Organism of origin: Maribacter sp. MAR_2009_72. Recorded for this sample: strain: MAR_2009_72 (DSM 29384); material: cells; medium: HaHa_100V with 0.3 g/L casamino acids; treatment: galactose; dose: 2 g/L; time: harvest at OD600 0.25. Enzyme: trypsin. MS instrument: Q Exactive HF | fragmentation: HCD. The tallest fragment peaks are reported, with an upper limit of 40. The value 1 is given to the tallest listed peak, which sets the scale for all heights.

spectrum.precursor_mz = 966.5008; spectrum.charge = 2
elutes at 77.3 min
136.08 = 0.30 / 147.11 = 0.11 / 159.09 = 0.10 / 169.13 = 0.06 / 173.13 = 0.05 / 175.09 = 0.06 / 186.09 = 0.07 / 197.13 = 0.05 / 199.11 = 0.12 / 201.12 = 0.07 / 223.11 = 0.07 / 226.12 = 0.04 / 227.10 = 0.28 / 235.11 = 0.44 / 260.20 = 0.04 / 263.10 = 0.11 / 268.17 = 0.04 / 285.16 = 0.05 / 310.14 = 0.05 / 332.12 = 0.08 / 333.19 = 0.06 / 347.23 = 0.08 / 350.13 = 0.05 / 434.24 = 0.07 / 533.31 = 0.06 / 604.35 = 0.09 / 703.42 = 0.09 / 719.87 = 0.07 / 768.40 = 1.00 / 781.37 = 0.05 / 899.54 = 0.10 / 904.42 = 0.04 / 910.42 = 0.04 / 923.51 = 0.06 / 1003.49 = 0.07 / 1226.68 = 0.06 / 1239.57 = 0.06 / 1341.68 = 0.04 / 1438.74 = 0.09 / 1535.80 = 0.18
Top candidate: GLPEPPDGFVYQVWSLK
Reliability: confident, 99%
Bond coverage: 8 of 16 | Residues the ladder does not order: G1-P3, D7-V13
Fragment ions:
- 147.11: y(1)
- 260.20: y(2)
- 347.23: y(3)
- 533.31: y(4)
- 1341.68: y(11)
- 1438.74: y(12)
- 719.87: y(12) 2+
- 1535.80: y(13)
- 768.40: y(13) 2+
- 268.17: b(3)
- 173.13: int SL-CO
- 199.11: int PE-CO
- 201.12: int SL
- 227.10: int PE
- 310.14: int PPD
- 136.08: immonium Y
- 159.09: immonium W